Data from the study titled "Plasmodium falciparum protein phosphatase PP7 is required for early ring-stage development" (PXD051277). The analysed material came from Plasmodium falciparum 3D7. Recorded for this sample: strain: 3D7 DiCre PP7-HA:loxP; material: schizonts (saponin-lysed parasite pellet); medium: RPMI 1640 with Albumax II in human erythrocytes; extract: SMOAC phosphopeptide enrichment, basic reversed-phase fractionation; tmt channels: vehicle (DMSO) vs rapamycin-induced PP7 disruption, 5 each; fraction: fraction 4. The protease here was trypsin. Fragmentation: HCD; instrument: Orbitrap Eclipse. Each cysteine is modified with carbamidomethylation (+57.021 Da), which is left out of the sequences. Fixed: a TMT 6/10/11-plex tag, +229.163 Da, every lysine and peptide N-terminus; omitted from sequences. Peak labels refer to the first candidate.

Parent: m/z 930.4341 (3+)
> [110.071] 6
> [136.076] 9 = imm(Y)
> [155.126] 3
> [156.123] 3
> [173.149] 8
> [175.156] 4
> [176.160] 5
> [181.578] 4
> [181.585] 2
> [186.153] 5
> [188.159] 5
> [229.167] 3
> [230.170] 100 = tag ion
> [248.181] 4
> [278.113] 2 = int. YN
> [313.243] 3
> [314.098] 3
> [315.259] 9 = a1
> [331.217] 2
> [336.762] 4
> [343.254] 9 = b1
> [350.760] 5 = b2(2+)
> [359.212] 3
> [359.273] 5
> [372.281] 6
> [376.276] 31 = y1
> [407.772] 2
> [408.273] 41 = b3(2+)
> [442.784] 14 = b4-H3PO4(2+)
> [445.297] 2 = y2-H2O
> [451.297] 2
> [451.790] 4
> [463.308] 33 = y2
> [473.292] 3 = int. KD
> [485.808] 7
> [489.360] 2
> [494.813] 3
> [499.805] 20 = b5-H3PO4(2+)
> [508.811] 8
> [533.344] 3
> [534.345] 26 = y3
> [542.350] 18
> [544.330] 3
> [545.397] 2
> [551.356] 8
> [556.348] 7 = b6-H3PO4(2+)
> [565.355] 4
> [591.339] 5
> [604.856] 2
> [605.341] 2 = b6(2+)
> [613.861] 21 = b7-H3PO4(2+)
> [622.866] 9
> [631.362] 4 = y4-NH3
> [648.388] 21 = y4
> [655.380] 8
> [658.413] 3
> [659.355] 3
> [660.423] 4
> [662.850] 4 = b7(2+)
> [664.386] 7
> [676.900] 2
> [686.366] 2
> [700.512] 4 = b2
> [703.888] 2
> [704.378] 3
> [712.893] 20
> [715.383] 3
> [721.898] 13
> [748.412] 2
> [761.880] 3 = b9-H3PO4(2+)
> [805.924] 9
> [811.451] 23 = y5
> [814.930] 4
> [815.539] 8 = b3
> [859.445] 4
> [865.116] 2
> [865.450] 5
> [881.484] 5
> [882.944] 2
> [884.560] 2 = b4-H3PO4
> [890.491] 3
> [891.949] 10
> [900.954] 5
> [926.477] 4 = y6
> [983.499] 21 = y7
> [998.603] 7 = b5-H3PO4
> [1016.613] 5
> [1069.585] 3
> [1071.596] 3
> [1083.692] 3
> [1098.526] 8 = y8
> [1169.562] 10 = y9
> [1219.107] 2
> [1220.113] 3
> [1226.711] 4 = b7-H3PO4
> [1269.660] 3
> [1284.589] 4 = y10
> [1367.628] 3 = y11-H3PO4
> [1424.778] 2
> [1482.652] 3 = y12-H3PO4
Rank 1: LKDS[+79.9663]NIDT[+79.9663]DADGDYNASK - 99%
Modifications: phosphorylation on S4 and phosphorylation on T8
Elemental formula: C103[13C]12H186N25[15N]3O47P2
Calculated mass: 2788.2814 Da
Precursor mass error: -0.3 ppm
Explained intensity: 61%
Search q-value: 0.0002
Protein match: V-type proton ATPase subunit D, putative (PF3D7_1341900, Q8IDS0)
Residues: 214-231
Organism: Plasmodium falciparum
Residues whose order the peaks leave open: S4-I6